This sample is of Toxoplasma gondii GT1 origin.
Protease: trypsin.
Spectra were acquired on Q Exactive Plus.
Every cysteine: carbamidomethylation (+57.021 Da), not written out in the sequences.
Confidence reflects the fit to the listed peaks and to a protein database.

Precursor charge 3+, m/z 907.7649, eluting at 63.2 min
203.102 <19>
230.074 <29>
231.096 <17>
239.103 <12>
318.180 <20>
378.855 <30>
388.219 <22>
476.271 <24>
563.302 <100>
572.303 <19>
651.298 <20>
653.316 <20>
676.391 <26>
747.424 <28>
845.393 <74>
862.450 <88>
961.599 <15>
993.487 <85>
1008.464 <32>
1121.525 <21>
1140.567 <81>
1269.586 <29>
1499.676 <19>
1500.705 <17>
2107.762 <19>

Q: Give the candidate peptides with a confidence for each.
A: GADKVTASDYLTTEEFMDAISDTLK [near certain]

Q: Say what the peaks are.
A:
m/z 563.30: y5
m/z 862.45: y8
m/z 993.49: y9
m/z 1140.57: y10
m/z 845.39: b9
m/z 1008.46: b10
m/z 1269.59: y11
m/z 747.42: y7
m/z 676.39: y6
m/z 476.27: y4
m/z 653.32: b13-H2O(2+)
m/z 572.30: b6
m/z 1499.68: y13
m/z 203.10: int. TT
m/z 231.10: int. TE